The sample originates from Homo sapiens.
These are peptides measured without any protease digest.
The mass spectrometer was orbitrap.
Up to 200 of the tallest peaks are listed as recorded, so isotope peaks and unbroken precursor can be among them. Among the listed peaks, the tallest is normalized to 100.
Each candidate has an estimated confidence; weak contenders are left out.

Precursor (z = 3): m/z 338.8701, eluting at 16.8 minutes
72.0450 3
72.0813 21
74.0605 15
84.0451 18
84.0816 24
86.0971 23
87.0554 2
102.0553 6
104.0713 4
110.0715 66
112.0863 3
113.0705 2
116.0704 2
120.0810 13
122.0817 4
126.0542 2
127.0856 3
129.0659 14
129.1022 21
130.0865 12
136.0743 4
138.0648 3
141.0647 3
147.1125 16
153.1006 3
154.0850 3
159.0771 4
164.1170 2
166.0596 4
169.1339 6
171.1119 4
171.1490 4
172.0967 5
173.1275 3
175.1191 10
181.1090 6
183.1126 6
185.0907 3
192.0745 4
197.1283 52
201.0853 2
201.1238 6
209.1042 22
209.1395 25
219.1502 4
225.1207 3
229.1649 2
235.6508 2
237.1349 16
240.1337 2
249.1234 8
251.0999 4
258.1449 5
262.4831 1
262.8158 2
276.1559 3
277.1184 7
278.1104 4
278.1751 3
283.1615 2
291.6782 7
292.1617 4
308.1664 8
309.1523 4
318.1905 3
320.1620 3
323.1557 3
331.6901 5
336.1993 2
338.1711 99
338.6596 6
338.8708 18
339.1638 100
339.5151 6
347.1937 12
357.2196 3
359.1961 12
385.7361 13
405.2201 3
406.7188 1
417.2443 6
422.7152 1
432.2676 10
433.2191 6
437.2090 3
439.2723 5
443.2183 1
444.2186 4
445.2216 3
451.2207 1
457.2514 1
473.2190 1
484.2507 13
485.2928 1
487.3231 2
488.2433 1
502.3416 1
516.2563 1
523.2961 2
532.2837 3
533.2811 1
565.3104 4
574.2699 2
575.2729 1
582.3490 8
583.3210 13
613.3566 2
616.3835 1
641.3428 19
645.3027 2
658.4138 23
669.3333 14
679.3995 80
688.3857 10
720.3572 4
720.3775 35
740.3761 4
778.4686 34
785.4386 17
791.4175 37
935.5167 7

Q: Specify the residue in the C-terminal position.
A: Arginine, i.e. R.

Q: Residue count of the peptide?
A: A total of 9 residues.

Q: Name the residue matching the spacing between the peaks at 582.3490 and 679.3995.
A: The difference is 97.0505, which corresponds to proline (P), residue mass 97.0528.

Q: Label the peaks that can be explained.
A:
y1: 175.1191
y4: 485.2928
y5: 582.3490
y5++: 291.6782
y6: 679.3995
y7: 778.4686
y8++: 439.2723
b2: 237.1349
b3: 336.1993
y5-NH3++: 283.1615
y6-NH3++: 331.6901
b3-H2O: 318.1905
a2: 209.1395
p+++: 338.8708
immonium V: 72.0813
immonium H: 110.0715
immonium R-NH3: 112.0863

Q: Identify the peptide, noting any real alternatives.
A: HVVPPPRGR [0.99]

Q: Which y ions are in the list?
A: y1, y4, y5, y6, y7 and y8.

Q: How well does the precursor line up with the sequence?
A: Theoretical m/z 338.8700; mass error +0.2 ppm.

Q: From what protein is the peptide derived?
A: Protein virilizer homolog (VIRMA, Q69YN4), residues 1616 to 1624.

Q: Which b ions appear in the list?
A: b2 and b3.